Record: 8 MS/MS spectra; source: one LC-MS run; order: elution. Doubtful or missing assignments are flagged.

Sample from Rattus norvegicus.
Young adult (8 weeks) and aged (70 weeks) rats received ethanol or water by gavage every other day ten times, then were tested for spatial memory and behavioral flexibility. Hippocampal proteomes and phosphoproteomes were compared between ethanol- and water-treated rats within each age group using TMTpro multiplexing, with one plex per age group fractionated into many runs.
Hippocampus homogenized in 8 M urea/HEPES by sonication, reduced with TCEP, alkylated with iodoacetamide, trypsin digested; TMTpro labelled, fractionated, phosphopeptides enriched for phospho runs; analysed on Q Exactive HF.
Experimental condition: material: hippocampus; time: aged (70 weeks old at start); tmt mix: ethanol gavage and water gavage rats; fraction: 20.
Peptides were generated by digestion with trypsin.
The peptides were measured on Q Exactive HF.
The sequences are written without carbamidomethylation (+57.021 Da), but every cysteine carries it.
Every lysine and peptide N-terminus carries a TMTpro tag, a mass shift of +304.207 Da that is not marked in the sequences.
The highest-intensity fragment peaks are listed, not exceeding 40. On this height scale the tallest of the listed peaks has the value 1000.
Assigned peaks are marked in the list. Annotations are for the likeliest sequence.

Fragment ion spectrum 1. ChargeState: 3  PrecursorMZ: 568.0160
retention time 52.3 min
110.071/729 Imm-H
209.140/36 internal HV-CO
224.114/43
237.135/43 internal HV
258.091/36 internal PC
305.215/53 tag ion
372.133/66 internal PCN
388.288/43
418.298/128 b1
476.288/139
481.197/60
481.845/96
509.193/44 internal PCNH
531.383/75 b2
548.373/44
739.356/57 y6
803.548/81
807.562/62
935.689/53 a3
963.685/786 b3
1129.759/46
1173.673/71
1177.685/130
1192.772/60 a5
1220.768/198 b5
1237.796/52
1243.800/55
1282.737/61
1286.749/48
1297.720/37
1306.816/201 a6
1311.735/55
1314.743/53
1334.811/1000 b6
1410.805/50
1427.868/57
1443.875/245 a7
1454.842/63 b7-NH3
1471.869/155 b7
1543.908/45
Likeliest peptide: IIKPCNHVL
P(correct): 99%
Other contenders: none
Cleavages seen: 6 of 8; Measured neutral mass: 1701.026 Da; Termini: one end was not made by the enzyme

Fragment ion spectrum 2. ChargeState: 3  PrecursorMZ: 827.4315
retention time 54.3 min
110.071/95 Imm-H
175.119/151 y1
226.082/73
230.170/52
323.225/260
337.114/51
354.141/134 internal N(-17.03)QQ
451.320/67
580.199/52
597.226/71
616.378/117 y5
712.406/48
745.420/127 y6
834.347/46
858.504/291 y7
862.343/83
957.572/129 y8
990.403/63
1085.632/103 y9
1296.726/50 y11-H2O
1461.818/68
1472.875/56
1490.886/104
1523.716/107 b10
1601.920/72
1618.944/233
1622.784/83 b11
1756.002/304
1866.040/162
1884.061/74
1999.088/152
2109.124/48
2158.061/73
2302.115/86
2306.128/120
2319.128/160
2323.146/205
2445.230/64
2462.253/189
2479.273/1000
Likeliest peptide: QN(-17.03)QQDQHQTQVLEQSILR
P(correct): 15%
Other contenders: Q(-17.03)NQQDQHQTQVLEQSILR (confidence 5%); QNQ(-17.03)QDQHQTQVLEQSILR (confidence 5%); QNQQ(-17.03)DQHQTQVLEQSILR (confidence 5%)
Positional isomers that this scan does not fully resolve.
Measured neutral mass: 2479.273 Da

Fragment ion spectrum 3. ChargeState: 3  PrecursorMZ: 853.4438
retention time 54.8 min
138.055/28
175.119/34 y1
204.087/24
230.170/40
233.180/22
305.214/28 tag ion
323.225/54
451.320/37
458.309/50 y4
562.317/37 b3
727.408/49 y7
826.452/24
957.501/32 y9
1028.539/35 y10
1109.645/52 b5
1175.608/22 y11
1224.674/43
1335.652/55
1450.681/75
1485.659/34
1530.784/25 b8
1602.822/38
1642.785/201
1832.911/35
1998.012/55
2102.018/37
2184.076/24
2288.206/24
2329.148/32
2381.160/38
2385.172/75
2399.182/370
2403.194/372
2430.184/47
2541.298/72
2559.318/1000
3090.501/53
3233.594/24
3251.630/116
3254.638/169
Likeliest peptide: AADKDNCFATEGPN(+0.98)LVAR
P(correct): 85%
Other contenders: none
Cleavages seen: 8 of 17; Measured neutral mass: 2557.310 Da

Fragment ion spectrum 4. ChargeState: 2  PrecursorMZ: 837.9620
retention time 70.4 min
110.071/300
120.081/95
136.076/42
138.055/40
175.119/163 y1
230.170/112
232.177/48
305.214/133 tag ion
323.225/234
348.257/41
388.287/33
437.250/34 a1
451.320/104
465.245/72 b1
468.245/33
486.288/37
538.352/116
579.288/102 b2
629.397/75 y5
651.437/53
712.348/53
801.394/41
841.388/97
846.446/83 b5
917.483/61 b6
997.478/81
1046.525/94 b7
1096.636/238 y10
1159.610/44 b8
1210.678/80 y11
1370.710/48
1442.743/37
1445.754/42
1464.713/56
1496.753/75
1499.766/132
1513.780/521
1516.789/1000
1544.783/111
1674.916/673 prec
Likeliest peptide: CNPGLAEIIVER
P(correct): 99%
Other contenders: none
Cleavages seen: 7 of 11; Measured neutral mass: 1673.909 Da; Termini: one end was not made by the enzyme

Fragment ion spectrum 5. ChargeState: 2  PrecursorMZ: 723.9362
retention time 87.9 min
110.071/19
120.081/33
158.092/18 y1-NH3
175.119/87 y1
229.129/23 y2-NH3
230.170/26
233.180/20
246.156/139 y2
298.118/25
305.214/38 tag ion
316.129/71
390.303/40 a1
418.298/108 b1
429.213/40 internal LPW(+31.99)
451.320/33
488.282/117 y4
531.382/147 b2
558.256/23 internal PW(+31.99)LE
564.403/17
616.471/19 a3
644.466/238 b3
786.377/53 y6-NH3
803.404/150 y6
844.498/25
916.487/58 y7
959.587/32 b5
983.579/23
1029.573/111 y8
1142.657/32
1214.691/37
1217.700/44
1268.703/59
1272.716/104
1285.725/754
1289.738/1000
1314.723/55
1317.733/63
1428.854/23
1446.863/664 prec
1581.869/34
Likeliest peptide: LLLPW(+31.99)LEAR
P(correct): 90%
Other contenders: none
Cleavages seen: 6 of 8; Measured neutral mass: 1445.858 Da

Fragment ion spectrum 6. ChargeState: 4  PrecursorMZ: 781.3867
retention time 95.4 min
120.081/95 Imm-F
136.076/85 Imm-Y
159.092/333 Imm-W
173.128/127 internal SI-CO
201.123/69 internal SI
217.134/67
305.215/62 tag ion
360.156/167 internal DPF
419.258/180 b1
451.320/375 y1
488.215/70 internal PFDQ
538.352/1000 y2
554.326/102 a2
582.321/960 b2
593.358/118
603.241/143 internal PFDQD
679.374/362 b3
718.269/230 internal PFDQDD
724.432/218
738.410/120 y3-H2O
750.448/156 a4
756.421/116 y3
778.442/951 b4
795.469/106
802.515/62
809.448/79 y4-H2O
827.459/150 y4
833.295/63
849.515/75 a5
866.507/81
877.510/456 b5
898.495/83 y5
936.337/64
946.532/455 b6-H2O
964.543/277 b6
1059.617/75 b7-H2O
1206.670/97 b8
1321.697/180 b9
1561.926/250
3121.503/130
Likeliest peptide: NYPVVSIEDPFDQDDWAAW(+31.99)SK
P(correct): 80%
Other contenders: NYPVVSIEDPFDQDDW(+31.99)AAWSK (confidence 5%)
Positional isomers that this scan does not fully resolve.
Measured neutral mass: 3121.518 Da

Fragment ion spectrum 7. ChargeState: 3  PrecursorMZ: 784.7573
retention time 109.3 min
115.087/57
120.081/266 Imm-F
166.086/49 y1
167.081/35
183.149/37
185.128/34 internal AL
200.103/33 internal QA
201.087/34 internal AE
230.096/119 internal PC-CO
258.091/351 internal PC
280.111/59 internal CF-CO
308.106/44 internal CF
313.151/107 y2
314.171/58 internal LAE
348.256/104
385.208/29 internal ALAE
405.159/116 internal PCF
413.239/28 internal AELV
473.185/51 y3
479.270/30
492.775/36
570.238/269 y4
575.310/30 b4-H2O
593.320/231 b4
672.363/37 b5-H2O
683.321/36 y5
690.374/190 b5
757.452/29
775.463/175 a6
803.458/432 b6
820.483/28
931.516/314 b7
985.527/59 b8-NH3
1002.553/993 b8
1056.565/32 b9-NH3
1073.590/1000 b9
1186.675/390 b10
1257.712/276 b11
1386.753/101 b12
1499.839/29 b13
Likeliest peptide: SGSGPIQAALAELVALPCFF
P(correct): 99%
Other contenders: none
Cleavages seen: 15 of 19; Measured neutral mass: 2351.250 Da; Termini: one end was not made by the enzyme

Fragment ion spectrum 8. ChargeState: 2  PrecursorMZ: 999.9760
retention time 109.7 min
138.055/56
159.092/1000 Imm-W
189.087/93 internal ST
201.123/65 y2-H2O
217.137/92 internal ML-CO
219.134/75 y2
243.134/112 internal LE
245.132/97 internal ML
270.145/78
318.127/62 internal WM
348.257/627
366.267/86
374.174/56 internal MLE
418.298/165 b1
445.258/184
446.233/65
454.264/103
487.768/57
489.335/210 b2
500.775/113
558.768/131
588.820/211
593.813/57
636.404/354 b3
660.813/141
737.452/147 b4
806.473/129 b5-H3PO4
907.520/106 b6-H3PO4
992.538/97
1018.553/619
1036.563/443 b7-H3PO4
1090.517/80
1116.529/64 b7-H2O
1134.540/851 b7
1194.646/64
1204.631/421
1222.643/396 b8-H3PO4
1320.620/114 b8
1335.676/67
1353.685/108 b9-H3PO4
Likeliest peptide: LAFTS(+79.97)TEWMLESTV
P(correct): 95%
Other contenders: none
Cleavages seen: 7 of 13; Measured neutral mass: 1997.937 Da